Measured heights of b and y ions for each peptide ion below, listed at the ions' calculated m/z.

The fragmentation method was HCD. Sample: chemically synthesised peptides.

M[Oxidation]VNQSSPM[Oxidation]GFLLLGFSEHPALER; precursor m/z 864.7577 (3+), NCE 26
pic 175.119 / 10 <y1+>
pic 247.111 / 40 <b2+>
pic 304.162 / 5 <y2+>
pic 361.154 / 24 <b3+>
pic 361.701 / 3 <y6++>
pic 417.246 / 5 <y3+>
pic 469.738 / 3 <y8++>
pic 489.213 / 27 <b4+>
pic 543.272 / 7 <y9++>
pic 571.783 / 16 <y10++>
pic 576.245 / 13 <b5+>
pic 585.336 / 35 <y5+>
pic 628.325 / 9 <y11++>
pic 663.277 / 5 <b6+>
pic 684.867 / 12 <y12++>
pic 722.394 / 20 <y6+>
pic 741.409 / 10 <y13++>
pic 843.454 / 22 <y15++>
pic 851.437 / 9 <y7+>
pic 916.972 / 2 <y16++>
pic 938.469 / 17 <y8+>
pic 964.386 / 2 <b9+>
pic 965.498 / 100 <y17++>
pic 1009.014 / 58 <y18++>
pic 1052.530 / 58 <y19++>
pic 1085.537 / 14 <y9+>
pic 1111.455 / 2 <b10+>
pic 1116.560 / 19 <y20++>
pic 1142.559 / 57 <y10+>
pic 1173.581 / 49 <y21++>
pic 1224.539 / 5 <b11+>
pic 1255.643 / 24 <y11+>
pic 1368.727 / 13 <y12+>
pic 1481.811 / 5 <y13+>
pic 1685.901 / 2 <y15+>

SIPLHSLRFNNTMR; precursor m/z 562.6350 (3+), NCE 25
pic 175.119 / 3 <y1+>
pic 201.123 / 10 <b2+>
pic 298.176 / 1 <b3+>
pic 469.735 / 1 <y7++>
pic 526.277 / 2 <y8++>
pic 569.793 / 8 <y9++>
pic 638.322 / 21 <y10++>
pic 694.864 / 6 <y11++>
pic 743.391 / 100 <y12++>
pic 782.361 / 1 <y6+>

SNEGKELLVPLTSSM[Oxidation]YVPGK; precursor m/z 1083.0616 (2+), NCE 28
pic 147.113 / 2 <y1+>
pic 204.134 / 3 <y2+>
pic 301.187 / 100 <y3+>
pic 331.125 / 3 <b3+>
pic 400.255 / 5 <y4+>
pic 516.241 / 6 <b5+>
pic 645.284 / 11 <b6+>
pic 758.368 / 22 <b7+>
pic 797.386 / 3 <y7+>
pic 871.452 / 36 <b8+>
pic 884.418 / 3 <y8+>
pic 970.520 / 90 <b9+>
pic 985.466 / 2 <y9+>
pic 1195.603 / 82 <y11+>
pic 1281.705 / 2 <b12+>
pic 1294.671 / 18 <y12+>
pic 1407.755 / 8 <y13+>
pic 1520.839 / 3 <y14+>
pic 1864.936 / 2 <b17+>

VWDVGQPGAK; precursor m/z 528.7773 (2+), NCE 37
pic 147.113 / 3 <y1+>
pic 218.150 / 4 <y2+>
pic 275.171 / 4 <y3+>
pic 286.155 / 11 <b2+>
pic 372.224 / 100 <y4+>
pic 386.203 / 1 <y8++>
pic 401.182 / 10 <b3+>
pic 500.283 / 1 <y5+>
pic 557.304 / 15 <y6+>
pic 656.373 / 13 <y7+>
pic 771.400 / 26 <y8+>
pic 782.383 / 1 <b7+>
pic 957.479 / 3 <y9+>